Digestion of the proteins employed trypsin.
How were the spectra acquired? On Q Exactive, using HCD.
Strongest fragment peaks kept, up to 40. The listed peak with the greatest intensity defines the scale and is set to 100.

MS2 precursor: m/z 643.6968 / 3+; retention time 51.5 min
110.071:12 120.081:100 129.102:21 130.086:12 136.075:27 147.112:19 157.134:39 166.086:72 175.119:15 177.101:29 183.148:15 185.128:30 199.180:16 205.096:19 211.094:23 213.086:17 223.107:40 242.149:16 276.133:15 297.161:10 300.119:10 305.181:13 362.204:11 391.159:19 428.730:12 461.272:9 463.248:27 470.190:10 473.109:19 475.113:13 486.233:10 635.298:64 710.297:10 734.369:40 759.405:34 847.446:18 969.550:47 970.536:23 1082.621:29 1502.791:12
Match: KLAM(ox)LDAPLLIVGDTGTGK (50%) / KLAM(ox)LDAPLLLVGDTGTGK (50%)
Neutral mass: 1928.069 Da
Fragment assignments, taking the likeliest candidate:
110.071 12 ?
120.081 100 ?
129.102 21 y1-H2O
130.086 12 y1-NH3
136.075 27 ?
147.112 19 y1
157.134 39 ?
166.086 72 ?
175.119 15 ?
177.101 29 ?
183.148 15 ?
185.128 30 ?
199.180 16 ?
205.096 19 ?
211.094 23 ?
213.086 17 ?
223.107 40 ?
242.149 16 ?
276.133 15 ?
297.161 10 ?
300.119 10 ?
305.181 13 y3
362.204 11 y4
391.159 19 ?
428.730 12 b8++
461.272 9 ?
463.248 27 y5
470.190 10 ?
473.109 19 ?
475.113 13 ?
486.233 10 ?
635.298 64 y7
710.297 10 ?
734.369 40 y8
759.405 34 b7
847.446 18 y9
969.550 47 b9
970.536 23 ?
1082.621 29 b10
1502.791 12 ?